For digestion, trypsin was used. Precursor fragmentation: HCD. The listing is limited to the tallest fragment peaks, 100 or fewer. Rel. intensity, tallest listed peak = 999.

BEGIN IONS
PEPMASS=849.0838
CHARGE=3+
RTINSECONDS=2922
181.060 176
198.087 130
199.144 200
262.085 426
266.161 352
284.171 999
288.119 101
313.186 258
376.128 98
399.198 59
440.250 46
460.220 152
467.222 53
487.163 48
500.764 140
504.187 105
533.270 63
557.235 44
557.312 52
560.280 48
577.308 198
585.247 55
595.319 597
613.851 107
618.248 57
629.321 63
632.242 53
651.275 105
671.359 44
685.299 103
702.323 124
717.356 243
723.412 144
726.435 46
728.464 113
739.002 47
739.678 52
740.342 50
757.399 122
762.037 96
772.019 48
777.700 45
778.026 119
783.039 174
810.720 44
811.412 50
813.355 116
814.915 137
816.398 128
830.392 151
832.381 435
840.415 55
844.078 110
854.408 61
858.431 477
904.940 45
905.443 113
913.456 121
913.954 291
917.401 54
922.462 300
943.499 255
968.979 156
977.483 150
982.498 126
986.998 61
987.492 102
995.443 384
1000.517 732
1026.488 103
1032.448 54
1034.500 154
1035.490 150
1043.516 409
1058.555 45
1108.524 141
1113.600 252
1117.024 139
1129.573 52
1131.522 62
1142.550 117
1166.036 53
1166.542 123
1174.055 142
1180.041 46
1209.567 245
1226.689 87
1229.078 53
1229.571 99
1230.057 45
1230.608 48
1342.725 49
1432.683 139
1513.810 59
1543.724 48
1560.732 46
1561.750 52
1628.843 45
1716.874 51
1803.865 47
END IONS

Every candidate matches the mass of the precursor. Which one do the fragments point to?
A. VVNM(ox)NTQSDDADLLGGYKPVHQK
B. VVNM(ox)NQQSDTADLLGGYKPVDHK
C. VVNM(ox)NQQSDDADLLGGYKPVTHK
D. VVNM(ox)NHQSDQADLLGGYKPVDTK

Answer: B (VVNM(ox)NQQSDTADLLGGYKPVDHK). Matching b and y ions: 6 for A, 29 for B, 18 for C and 7 for D.

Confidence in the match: firm, 99%
Peak identities:
199.14: b2
262.09: NM(ox) internal
266.16: y2-H2O
284.17: y2
288.12: DTA internal
313.19: b3
376.13: NM(ox)N internal
399.20: y3
440.25: KPVD internal
460.22: b4
500.76: y9^2
504.19: NM(ox)NQ internal
557.24: b5-NH3
557.31: y10^2
577.31: y5-H2O
595.32: y5
613.85: y11^2
671.36: y12^2
685.30: b6-NH3
702.32: b6
723.41: y6
757.40: y14^2
783.04: y21^3
813.36: b7-NH3
814.92: y15^2
830.39: b7
858.43: y16^2
913.46: y17-H2O^2
913.95: y17-NH3^2
917.40: b8
922.46: y17^2
943.50: y8
977.48: y18-H2O^2
982.50: y9-H2O
1000.52: y9
1032.45: b9
1034.50: y19-H2O^2
1043.52: y19^2
1108.52: y20-NH3^2
1113.60: y10
1117.02: y20^2
1131.52: b21^2
1174.06: y21^2
1226.69: y11
1513.81: y14
1628.84: y15